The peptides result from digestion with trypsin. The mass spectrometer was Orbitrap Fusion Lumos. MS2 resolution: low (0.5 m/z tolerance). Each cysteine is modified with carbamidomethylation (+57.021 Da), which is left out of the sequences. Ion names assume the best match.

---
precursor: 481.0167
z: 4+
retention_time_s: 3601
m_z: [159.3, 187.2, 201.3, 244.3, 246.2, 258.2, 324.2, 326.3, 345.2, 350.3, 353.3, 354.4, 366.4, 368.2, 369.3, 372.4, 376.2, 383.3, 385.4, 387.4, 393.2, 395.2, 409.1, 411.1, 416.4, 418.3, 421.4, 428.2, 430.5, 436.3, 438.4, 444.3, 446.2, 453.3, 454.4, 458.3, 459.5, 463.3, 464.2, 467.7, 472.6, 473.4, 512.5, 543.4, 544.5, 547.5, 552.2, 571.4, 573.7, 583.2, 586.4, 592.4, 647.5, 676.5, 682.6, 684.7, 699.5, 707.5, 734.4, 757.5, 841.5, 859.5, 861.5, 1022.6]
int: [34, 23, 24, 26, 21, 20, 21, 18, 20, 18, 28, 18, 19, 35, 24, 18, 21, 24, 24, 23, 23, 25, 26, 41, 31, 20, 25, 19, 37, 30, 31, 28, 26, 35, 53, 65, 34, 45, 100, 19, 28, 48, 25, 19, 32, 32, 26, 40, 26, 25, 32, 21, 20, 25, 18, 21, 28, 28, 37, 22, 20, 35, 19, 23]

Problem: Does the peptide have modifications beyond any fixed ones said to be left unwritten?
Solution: None to report.

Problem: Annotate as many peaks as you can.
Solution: y2 at 244.3 | b3 at 345.2 | y6^2+ at 350.3 | y3 at 372.4 | y7^2+ at 430.5 | b4 at 458.3 | y4 at 473.4 | a5 at 543.4 | y9^2+ at 547.5 | b5 at 571.4 | y10^2+ at 583.2 | y5 at 586.4 | y6 at 699.5 | b7 at 757.5 | y7 at 859.5 | y8 at 1022.6

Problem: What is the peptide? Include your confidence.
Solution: KTDILADAAYCILTKPK - confident

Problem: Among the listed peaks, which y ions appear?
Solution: y2, y3, y4, y5, y6, y7, y8, y9 and y10.

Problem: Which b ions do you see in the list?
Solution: b3, b4, b5 and b7.

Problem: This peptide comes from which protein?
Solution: Hydroxysteroid dehydrogenase-like protein 2 (HSDL2, A0ABM5FRS7), residues 220 to 236.